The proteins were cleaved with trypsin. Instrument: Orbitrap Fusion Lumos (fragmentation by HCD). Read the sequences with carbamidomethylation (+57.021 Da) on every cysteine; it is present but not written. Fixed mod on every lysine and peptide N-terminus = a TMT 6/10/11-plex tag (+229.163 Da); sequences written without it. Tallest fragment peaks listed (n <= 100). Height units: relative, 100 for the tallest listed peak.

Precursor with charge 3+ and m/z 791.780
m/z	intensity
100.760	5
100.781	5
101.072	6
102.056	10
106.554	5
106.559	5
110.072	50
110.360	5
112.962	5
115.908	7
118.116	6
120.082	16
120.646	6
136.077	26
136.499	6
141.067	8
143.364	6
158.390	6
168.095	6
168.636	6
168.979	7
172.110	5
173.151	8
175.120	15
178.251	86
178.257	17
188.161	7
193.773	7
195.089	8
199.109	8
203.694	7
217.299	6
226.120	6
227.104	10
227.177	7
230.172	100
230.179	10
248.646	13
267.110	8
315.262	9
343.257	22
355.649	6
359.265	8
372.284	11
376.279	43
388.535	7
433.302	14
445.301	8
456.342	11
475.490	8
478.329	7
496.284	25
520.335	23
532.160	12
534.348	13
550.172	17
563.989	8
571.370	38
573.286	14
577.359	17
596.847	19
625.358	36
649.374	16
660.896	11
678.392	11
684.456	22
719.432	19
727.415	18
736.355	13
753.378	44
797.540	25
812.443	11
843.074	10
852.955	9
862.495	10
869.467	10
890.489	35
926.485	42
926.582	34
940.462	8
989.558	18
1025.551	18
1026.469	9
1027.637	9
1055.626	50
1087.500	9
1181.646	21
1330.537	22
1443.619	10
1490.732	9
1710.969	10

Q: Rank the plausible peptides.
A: LIDLLEEHGVVGGYEGSK (99%)

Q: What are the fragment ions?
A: 102.06 immonium E, 110.07 immonium H, 136.08 immonium Y, 230.17 cleaved tag, 315.26 a(1), 343.26 b(1), 376.28 y(1), 445.30 y(2)-H2O, 456.34 b(2), 520.34 y(3), 571.37 b(3), 596.85 b(8)^2+, 625.36 b(9)^2+, 649.37 y(4), 684.46 b(4), 797.54 b(5), 812.44 y(5), 869.47 y(6), 926.49 y(7), 926.58 b(6), 1025.55 y(8), 1027.64 a(7), 1055.63 b(7), 1181.65 y(10)

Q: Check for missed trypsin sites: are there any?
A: None were missed.

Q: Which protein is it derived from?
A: Cell divisionFtsK/SpoIIIE (Dhaf_2954, B8FYQ4), residues 841 to 858.